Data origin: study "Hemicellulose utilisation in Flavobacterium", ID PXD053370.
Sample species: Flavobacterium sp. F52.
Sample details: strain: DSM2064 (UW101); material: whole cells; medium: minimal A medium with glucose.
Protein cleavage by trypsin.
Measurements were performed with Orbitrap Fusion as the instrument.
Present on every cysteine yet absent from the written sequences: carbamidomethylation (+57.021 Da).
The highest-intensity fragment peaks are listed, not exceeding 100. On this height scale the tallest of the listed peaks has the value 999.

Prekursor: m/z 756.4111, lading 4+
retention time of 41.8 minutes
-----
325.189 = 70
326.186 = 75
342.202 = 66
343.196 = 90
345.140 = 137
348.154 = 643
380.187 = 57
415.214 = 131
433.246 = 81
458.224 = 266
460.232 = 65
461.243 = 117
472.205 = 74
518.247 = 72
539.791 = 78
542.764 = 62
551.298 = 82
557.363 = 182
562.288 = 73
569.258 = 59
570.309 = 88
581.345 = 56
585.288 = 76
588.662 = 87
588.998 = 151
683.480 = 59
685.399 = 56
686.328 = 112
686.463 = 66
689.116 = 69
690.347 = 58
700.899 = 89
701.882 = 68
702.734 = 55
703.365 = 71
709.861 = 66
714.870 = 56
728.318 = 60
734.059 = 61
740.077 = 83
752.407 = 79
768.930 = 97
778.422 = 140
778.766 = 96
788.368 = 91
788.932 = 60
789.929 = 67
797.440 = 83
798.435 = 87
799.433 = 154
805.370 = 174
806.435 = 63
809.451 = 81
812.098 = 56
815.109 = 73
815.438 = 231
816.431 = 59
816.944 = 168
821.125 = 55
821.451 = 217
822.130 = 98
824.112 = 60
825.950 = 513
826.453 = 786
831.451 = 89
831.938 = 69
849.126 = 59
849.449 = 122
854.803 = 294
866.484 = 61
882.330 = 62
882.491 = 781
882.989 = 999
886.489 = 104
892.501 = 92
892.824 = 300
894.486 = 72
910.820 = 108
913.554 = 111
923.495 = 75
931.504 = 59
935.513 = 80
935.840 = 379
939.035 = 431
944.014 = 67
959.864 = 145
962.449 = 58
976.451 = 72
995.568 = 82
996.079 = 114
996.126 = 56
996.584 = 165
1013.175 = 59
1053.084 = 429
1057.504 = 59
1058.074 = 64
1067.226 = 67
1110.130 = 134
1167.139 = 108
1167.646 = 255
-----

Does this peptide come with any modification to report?
Nope.

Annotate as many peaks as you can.
557.363 = y5; 913.554 = y8; 581.345 = y10^2+; 768.930 = y13^2+; 797.440 = y14^2+; 825.950 = y15^2+; 882.491 = y16^2+; 588.662 = y16^3+; 939.035 = y17^2+; 995.568 = y18^2+; 1053.084 = y19^2+; 740.077 = y20^3+; 1167.139 = y21^2+; 778.422 = y21^3+; 821.125 = y22^3+; 854.803 = y23^3+; 892.501 = y24^3+; 935.513 = y25^3+; 701.882 = y25^4+; 348.154 = b3; 461.243 = b4; 562.288 = b5; 690.347 = b6; 805.370 = b7; 788.932 = y14-NH3^2+; 816.944 = y15-H2O^2+; 433.246 = a4; 342.202 = int. IDL; 343.196 = int. LTQ; 345.140 = int. TQD; 415.214 = int. AELT; 458.224 = int. LTQD; 472.205 = int. QDID; 588.998 = y16^3+ isotope; 826.453 = y15^2+ isotope; 882.989 = y16^2+ isotope; 1167.646 = y21^2+ isotope

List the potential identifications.
  FAELTQDIDLIIGGHTHTFLDKPTIVK (99%)